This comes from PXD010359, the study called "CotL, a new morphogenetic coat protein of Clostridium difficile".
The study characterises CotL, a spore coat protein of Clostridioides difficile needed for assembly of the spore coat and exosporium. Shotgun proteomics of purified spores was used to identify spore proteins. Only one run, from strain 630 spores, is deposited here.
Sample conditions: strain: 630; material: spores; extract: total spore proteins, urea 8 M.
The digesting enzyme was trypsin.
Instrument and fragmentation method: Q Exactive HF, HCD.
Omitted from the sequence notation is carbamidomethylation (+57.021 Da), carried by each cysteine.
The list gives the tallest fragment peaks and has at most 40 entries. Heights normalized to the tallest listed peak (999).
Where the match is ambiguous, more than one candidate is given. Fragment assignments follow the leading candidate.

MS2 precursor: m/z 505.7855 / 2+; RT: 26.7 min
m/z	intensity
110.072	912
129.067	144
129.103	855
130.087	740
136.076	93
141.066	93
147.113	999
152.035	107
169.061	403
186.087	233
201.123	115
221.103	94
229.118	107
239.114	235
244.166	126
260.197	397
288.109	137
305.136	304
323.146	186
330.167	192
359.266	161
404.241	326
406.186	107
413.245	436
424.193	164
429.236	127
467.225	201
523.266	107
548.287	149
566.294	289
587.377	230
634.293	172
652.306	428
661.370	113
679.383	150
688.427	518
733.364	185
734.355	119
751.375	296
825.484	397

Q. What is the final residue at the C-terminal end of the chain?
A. Residue: lysine (K).

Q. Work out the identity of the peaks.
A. 110.072 is imm H, 129.103 is y1-H2O+, 130.087 is y1-NH3+, 147.113 is y1+, 169.061 is b2-NH3+, 186.087 is b2+, 201.123 is int(TV), 221.103 is int(HT-H2O), 229.118 is int(VE), 239.114 is int(HT), 260.197 is y2+, 305.136 is b3-H2O+, 323.146 is b3+, 330.167 is int(TVE), 359.266 is y3+, 404.241 is y7-H2O++, 406.186 is b4-H2O+, 413.245 is y7++, 424.193 is b4+, 429.236 is int(TVEV), 467.225 is int(HTVE), 523.266 is b5+, 587.377 is y5+, 634.293 is b6-H2O+, 652.306 is b6+, 688.427 is y6+, 733.364 is b7-H2O+, 734.355 is b7-NH3+, 751.375 is b7+, 825.484 is y7+

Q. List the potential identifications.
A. GQHTVEVLK
ID confidence: 0.99

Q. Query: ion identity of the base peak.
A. m/z 147.113, ion y1+, the last residue (K), charge 1+.

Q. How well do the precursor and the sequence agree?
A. Theoretical m/z 505.7851; mass error +0.8 ppm.

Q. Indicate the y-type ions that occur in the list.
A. y1, y2, y3, y5, y6 and y7.

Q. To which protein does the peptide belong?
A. (R)-2-hydroxy-4-methylpentanoate CoA-transferase (hadA, Q5U921), residues 371 to 379.